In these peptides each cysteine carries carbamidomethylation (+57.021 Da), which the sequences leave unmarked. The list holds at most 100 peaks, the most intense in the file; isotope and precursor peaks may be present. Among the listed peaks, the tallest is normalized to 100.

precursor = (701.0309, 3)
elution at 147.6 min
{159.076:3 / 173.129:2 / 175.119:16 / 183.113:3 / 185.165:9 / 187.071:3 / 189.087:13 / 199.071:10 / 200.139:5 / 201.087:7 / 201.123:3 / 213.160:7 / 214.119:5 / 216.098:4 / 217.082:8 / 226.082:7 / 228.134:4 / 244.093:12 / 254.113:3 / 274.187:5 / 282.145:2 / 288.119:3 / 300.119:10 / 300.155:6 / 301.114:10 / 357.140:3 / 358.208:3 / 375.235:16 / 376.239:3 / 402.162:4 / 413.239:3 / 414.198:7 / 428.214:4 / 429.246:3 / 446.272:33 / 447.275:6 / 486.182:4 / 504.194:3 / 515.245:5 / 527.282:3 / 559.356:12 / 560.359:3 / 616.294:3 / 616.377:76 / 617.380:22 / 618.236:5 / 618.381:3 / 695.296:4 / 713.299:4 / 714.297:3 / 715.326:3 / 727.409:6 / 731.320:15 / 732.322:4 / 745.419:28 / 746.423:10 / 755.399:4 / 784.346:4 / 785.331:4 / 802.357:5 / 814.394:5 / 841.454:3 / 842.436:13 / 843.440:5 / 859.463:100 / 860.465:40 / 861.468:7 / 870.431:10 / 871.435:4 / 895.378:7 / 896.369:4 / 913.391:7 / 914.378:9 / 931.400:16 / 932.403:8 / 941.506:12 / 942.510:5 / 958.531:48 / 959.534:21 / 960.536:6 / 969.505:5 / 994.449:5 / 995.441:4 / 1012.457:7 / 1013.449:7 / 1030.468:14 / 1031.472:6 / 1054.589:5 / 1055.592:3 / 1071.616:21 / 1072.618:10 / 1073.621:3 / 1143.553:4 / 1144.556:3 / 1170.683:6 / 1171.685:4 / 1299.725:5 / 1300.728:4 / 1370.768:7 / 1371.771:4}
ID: DTTGENIAEVLVNEGLATVR (firm)
PTMs: none | Molecular formula: C88H149N25O34 | Monoisotopic mass: 2100.0699 Da | Share of listed intensity explained: 91% | Backbone bonds with an ion: 16 of 19 | Protein's organism: Dicentrarchus labrax | Neutral mass: 2100.071 Da
Matched peaks: 859.463: y8, 616.377: y6, 958.531: y9, 860.465: y8 iso1, 446.272: y4, 745.419: y7, 617.380: y6 iso1, 1071.616: y10, 959.534: y9 iso1, 175.119: y1, 931.400: b9, 375.235: y3, 731.320: b7, 1030.468: b10, 189.087: a2, 842.436: y8-NH3, 941.506: y9-NH3, 559.356: y5, 244.093: EN internal, 1072.618: y10 iso1, 746.423: y7 iso1, 199.071: b2-H2O, 301.114: GEN internal, 300.119: b3-H2O, 185.165: VL-CO internal, 914.378: b9-NH3, 932.403: b9 iso1, 217.082: b2, 861.468: y8 iso2, 201.087: AE internal, 913.391: b9-H2O, 1012.457: b10-H2O, 1370.768: y13, 226.082: EN-H2O internal, 213.160: VL internal, 414.198: GENI internal, 300.155: AEV internal, 1170.683: y11, 727.409: y7-H2O, 447.275: y4 iso1, 1031.472: b10 iso1, 960.536: y9 iso2, 274.187: y2, 802.357: b8, 942.510: y9-NH3 iso1, 1299.725: y12, 214.119: VN internal, 1054.589: y10-NH3, 618.236: b6, 843.440: y8-NH3 iso1, 200.139: NI-CO internal, 1371.771: y13 iso1, 228.134: NI internal, 1143.553: b11, 216.098: EN-CO internal, 402.162: TGEN internal, 428.214: ENIA internal, 486.182: b5-H2O, 1171.685: y11 iso1, 732.322: b7 iso1, 785.331: b8-NH3, 1300.728: y12 iso1, 784.346: b8-H2O, 357.140: b4-H2O, 841.454: y8-H2O, 413.239: IAEV internal, 201.123: TV internal, 1055.592: y10-NH3 iso1, 159.076: TG internal, 560.359: y5 iso1, 504.194: b5, 187.071: GE internal, 1144.556: b11 iso1, 376.239: y3 iso1, 429.246: y4-NH3, 1073.621: y10 iso2, 183.113: TV-H2O internal, 618.381: y6 iso2, 358.208: y3-NH3, 288.119: TGE internal, 282.145: AEV-H2O internal, 173.129: TV-CO internal

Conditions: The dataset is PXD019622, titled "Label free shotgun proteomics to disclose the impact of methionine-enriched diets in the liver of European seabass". The origin of the sample is Dicentrarchus labrax. Recorded for this sample: material: liver; time: 85 days of feeding. For digestion, trypsin was used. The mass spectrometer used for acquisition was Q Exactive.